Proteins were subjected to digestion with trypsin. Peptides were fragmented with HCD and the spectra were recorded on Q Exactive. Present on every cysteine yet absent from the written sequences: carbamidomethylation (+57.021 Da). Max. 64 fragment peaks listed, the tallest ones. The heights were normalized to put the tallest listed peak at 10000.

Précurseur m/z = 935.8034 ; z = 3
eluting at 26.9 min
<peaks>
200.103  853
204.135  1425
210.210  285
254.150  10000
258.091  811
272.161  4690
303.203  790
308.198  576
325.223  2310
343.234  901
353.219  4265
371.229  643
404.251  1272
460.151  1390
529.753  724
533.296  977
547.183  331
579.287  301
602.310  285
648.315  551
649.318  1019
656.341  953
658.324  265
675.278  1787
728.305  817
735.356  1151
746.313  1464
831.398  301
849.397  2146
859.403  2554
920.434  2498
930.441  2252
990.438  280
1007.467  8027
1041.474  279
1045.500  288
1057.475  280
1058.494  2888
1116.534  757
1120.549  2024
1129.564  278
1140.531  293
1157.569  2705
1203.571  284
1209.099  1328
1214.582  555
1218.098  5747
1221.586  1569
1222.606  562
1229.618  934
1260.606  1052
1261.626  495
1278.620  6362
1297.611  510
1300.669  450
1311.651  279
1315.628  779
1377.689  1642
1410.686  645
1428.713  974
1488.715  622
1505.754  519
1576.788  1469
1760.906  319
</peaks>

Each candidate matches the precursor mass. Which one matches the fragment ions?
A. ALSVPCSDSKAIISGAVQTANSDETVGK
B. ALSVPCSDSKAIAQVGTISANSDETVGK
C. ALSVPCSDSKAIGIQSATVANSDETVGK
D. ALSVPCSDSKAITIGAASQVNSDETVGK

B, i.e. ALSVPCSDSKAIAQVGTISANSDETVGK.

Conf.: 99%
Peak labels:
200.10	int(AQ)
204.14	y2
254.15	b3-H2O
258.09	int(PC)
272.16	b3
303.20	y3
343.23	a4
353.22	b4-H2O
371.23	b4
404.25	y4
460.15	int(PCSD)
533.30	y5
547.18	int(PCSDS)
648.32	y6
675.28	int(PCSDSK)
735.36	y7
831.40	y8-H2O
849.40	y8
920.43	y9
990.44	y10-NH3
1007.47	y10
1045.50	b10
1116.53	b11
1120.55	y11
1209.10	y24-H2O++
1218.10	y24++
1221.59	y12
1229.62	b12
1260.61	y13-H2O
1278.62	y13
1300.67	b13
1377.69	y14
1428.71	b14
1488.72	y15-NH3
1505.75	y15
1576.79	y16
1760.91	y18